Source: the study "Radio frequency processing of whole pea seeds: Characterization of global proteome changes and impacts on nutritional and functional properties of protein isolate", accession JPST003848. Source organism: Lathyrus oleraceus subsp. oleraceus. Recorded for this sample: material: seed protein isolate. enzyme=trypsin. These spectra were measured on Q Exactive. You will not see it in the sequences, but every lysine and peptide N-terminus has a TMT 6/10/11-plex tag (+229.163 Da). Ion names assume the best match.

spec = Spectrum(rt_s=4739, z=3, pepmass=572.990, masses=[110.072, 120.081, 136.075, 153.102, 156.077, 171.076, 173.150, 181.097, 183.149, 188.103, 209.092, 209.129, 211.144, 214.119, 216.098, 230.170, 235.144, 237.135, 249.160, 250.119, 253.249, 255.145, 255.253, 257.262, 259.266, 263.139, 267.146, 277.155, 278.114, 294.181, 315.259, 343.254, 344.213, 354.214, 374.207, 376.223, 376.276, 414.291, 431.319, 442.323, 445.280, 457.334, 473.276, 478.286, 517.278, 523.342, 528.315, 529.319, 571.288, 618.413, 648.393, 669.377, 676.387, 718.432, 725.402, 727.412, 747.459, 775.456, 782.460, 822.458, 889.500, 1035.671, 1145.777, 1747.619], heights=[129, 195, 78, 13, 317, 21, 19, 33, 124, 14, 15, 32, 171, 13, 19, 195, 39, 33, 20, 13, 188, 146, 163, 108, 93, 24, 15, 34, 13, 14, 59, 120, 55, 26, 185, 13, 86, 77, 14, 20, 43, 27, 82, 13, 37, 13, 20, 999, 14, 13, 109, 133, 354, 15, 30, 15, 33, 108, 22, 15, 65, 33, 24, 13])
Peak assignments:
| m/z | ion |
|---|---|
| 156.077 | y(1) |
| 255.145 | y(2) |
| 354.214 | y(3) |
| 517.278 | y(4) |
| 727.412 | y(6) |
| 343.254 | b(1) |
| 414.291 | b(2) |
| 529.319 | b(3) |
| 676.387 | b(4) |
| 775.456 | b(5) |
| 889.500 | b(6) |
| 237.135 | y(2)-H2O |
| 315.259 | a(1) |
| 648.393 | a(4) |
| 747.459 | a(5) |
| 183.149 | int PL-CO |
| 188.103 | int NT-CO |
| 211.144 | int PL |
| 214.119 | int VN |
| 216.098 | int NT |
| 235.144 | int YV-CO |
| 249.160 | int LY-CO |
| 263.139 | int YV |
| 277.155 | int LY |
| 374.207 | int PLY |
| 376.223 | int LYV |
| 473.276 | int PLYV |
| 110.072 | imm. H |
| 120.081 | imm. F |
| 136.075 | imm. Y |
| 230.170 | whole tag |
Sequence: LADFVNTPLYVVH 0.99
Modifications: only the fixed ones
Formula: C79[13C]4H126N17[15N]O21
Theoretical neutral mass: 1715.9449 Da
Explained intensity: 74%
Backbone bonds with an ion: 11 of 12
Neutral mass: 1715.948 Da
Order not fixed by the main ion series: P8-L9